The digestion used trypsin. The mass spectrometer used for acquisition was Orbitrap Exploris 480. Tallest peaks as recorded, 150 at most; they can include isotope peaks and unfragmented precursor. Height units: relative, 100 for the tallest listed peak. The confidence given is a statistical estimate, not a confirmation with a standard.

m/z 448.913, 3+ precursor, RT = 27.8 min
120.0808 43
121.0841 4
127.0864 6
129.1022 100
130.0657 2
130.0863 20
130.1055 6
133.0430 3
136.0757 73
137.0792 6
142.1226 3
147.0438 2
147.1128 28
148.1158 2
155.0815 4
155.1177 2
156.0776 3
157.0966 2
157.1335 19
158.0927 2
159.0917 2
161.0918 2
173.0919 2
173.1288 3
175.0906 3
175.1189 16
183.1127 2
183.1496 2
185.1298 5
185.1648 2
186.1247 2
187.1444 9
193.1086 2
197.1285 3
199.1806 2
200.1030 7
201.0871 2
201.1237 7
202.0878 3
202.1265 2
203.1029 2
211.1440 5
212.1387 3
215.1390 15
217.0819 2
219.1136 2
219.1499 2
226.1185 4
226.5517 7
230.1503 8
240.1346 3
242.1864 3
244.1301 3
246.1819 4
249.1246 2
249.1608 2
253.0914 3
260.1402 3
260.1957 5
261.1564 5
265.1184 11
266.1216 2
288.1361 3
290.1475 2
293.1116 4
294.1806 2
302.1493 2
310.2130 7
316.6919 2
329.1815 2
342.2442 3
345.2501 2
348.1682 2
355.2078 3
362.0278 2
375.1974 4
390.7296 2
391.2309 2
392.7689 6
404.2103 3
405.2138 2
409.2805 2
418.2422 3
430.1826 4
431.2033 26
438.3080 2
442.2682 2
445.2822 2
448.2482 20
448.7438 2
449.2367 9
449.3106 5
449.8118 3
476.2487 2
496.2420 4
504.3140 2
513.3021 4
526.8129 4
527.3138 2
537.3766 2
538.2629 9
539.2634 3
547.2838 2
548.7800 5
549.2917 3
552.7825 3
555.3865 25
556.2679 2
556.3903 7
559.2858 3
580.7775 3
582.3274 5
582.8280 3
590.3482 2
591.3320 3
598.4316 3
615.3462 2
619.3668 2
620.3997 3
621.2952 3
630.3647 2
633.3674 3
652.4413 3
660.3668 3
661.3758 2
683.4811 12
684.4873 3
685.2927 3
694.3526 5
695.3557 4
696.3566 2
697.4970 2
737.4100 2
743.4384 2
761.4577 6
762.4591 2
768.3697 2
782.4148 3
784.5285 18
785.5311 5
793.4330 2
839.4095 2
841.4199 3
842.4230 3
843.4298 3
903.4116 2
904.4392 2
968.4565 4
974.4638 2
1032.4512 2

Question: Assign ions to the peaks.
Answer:
y1 +K	147.1128
y2 +I	260.1957
y3²⁺ +L	187.1444
y4 +M	504.3140
y5 +E	633.3674
y6 +K	761.4577
y7²⁺ +K	445.2822
y8²⁺ +Y	526.8129
y9²⁺ +E	591.3320
b2 +YE	293.1116
b6	841.4199
y1-H2O	129.1022
y1-NH3	130.0863
y2-H2O	242.1864
y5-H2O	615.3462
y6-H2O	743.4384
y9-H2O²⁺	582.3274
b5-H2O	694.3526
b5-NH3²⁺	348.1682
a2	265.1184
imm(Y)	136.0757
y1-H2O iso1	130.1055
imm(Y) iso1	137.0792
y1 iso1	148.1158
a2 iso1	266.1216
y8²⁺ iso1	527.3138
y9-H2O²⁺ iso1	582.8280
b5-H2O iso1	695.3557
b5-H2O iso2	696.3566
y6 iso1	762.4591
b6 iso1	842.4230
b6 iso2	843.4298

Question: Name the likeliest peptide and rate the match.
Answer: YEYKKEMLIK (prob. 0.99)
Likely interfering peptide: ALKEAFM[Oxidation]YNNK (3+), giving b2 185.1298, y2 261.1564, y3 375.1974, b4 442.2682, b5 513.3021, y4 538.2629, y5 685.2927, y8 1032.4512